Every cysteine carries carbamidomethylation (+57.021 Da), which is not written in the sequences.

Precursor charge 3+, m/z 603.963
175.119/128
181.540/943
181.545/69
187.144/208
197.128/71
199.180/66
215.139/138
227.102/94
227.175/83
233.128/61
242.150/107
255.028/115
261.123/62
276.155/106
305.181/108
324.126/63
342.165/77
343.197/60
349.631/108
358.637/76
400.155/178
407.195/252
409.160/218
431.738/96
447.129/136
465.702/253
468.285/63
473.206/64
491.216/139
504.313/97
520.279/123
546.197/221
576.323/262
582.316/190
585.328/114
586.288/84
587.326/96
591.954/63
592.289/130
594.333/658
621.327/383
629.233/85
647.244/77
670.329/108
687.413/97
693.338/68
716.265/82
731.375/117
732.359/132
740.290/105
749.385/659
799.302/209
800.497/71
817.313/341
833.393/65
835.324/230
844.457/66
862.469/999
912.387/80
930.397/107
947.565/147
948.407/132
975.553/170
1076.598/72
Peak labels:
276.155 y2 +EK
407.195 y3 +M
520.279 y4 +I
621.327 y5 +T
749.385 y6 +Q
862.469 y7 +L
431.738 y7²⁺
975.553 y8 +I
1076.598 y9 +T
582.316 y10²⁺ +S
447.129 b4
546.197 b5 +V
647.244 b6 +T
835.324 b8 +ST
948.407 b9 +I
731.375 y6-H2O
732.359 y6-NH3
844.457 y7-H2O
629.233 b6-H2O
716.265 b7-H2O
817.313 b8-H2O
930.397 b9-H2O
187.144 int TI-CO
197.128 int TI-H2O
199.180 int IL-CO
215.139 int TI
227.175 int IL
242.150 int LQ
343.197 int LQT
Hits:
* CNGDVTSTILQTIMEK [firm]
Chemical formula: C74H128N20O28S2 | Theoretical neutral mass: 1808.8648 Da | Backbone bonds with an ion: 11 of 15 | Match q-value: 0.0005 | Protein match: 26S proteasome non-ATPase regulatory subunit 2 (PSMD2, Q13200) | Location: 530-545 | Taxon: Homo sapiens

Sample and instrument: The specimen is from Homo sapiens. Recorded for this sample: treatment: in situ SDA crosslinking with UV; fraction: SEC fraction 8. For digestion, trypsin was used. Data were collected on Orbitrap Eclipse.